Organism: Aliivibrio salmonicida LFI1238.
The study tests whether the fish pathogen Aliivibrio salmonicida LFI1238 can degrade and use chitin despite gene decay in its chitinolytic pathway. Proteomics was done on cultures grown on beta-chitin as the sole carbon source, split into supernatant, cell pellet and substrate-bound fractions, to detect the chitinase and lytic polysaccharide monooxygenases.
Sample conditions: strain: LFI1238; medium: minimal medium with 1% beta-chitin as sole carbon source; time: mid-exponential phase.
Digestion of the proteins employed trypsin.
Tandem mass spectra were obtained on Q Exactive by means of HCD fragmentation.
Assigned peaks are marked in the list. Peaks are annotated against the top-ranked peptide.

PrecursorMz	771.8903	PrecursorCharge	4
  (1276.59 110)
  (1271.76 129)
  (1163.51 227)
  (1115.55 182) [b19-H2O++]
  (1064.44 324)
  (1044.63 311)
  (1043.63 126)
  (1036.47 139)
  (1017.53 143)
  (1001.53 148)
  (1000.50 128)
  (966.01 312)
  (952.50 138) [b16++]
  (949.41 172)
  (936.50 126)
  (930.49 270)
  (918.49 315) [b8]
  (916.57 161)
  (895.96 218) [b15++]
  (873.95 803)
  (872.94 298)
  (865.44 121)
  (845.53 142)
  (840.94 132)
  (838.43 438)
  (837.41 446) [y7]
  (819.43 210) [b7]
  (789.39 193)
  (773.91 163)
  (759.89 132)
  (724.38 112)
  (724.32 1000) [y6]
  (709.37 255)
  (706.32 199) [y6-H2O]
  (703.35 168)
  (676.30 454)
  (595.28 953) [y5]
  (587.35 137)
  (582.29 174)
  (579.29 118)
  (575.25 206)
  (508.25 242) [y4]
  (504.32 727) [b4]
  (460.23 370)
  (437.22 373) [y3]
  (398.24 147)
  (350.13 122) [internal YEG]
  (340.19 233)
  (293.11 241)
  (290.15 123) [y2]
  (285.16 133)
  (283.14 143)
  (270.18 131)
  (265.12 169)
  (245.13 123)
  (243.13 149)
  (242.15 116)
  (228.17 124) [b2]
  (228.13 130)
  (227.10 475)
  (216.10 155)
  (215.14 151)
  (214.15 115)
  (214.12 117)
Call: VKLYEGEVPLFSHYQIESQIESAFDR
Probability correct: 0.90
PTMs: none
Calculated monoisotopic mass: 3083.5240 Da
Bonds covered: 12 of 25
Protein's organism: Aliivibrio salmonicida
Neutral mass: 3083.532 Da
Residues whose order the peaks leave open: V1-K2, L3-Y4, E5-E7, P9-Q15, E17-Q19, D25-R26